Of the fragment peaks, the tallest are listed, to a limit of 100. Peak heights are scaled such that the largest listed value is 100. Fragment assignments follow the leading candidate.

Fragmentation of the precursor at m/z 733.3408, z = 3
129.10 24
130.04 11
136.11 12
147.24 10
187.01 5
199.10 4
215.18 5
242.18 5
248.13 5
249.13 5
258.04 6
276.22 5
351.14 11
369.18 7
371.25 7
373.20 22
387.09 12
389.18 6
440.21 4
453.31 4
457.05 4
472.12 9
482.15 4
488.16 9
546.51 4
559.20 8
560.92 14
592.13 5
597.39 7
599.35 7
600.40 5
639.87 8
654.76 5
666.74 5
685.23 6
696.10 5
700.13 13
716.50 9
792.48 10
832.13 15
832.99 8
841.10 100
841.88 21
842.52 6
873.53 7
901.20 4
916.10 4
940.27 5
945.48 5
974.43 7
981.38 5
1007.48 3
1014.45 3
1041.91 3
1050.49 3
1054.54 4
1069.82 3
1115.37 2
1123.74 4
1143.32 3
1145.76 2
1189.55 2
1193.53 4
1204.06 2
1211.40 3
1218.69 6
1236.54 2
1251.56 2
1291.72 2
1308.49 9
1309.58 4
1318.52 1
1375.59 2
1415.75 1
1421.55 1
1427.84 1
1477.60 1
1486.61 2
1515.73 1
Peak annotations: {"y(1) +K": 147.24, "y(2) +E": 276.22, "y(3) +P": 373.20, "y(4) +D": 488.16, "y(6) +PD": 700.13, "y(6)^2+": 351.14, "y(13)": 1486.61, "y(14)^2+ +P": 792.48, "y(15)^2+ +P": 841.10, "y(15)^3+": 560.92, "y(1)-H2O": 129.10, "y(2)-H2O": 258.04, "y(15)-H2O^2+": 832.13, "b(2)-H2O": 199.10, "b(4)-H2O": 387.09, "y(8)^2+ or b(9)^2+": 472.12}
Ranked matches:
1) ESTSIPPTENEANKPDDPEK	90%
Formula: C91H144N24O39 | Monoisotopic mass: 2197.0023 Da | Cleavages seen: 8 of 19 | Neutral mass: 2197.001 Da | Residues the ladder does not order: E1-I5, T8-K14, P15-D16

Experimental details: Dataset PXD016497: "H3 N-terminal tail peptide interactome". Sample origin: Xenopus laevis. Recorded for this sample: material: egg extract; extract: biotinylated H3.3 N-terminal tail peptide pull-down, streptavidin beads. The peptides result from digestion with trypsin. Which instrument and fragmentation? Orbitrap Fusion and HCD. Fragment masses are of low resolution, good to about 0.5 m/z.